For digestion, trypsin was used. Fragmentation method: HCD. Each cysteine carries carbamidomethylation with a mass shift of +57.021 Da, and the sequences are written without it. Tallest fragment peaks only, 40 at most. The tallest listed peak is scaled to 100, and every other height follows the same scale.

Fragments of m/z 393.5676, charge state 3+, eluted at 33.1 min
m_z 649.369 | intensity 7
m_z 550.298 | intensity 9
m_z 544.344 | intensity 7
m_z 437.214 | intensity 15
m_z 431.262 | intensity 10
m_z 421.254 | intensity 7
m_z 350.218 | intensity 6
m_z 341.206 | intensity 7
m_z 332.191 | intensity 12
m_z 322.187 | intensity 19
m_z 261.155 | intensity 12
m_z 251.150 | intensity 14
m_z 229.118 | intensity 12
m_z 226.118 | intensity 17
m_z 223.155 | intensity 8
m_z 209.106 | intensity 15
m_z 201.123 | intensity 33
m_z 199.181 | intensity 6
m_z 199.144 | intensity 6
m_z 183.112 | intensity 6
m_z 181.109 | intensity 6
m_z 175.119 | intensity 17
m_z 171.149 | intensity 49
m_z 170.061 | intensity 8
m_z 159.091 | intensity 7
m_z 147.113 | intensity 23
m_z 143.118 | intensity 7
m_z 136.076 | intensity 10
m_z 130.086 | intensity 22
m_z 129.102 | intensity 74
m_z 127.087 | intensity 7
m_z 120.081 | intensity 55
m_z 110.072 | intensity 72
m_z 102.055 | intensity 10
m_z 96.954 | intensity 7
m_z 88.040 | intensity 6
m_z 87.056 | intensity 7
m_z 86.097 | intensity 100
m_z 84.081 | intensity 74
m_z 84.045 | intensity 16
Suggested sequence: VVDLAHLVANK, 99%
PTMs: none
Formula: C53H91N15O15
Calculated monoisotopic mass: 1177.6819 Da
Bond coverage: 7 of 10
Stretches of unproven order: D3-A5
Fragment annotation:
imm(L/I): 86.097
imm(K-NH3): 84.081
y(1)-H2O+: 129.102
imm(H): 110.072
a(2)+: 171.149
y(1)+: 147.113
y(1)-NH3+: 130.086
LAH internal: 322.187
DLAH internal: 437.214
y(2)+: 261.155
y(3)+: 332.191
y(4)+: 431.262
imm(N): 87.056
y(6)++: 341.206
y(5)+: 544.344
AHLV internal: 421.254
imm(D): 88.040
b(2)+: 199.144
HLV internal: 350.218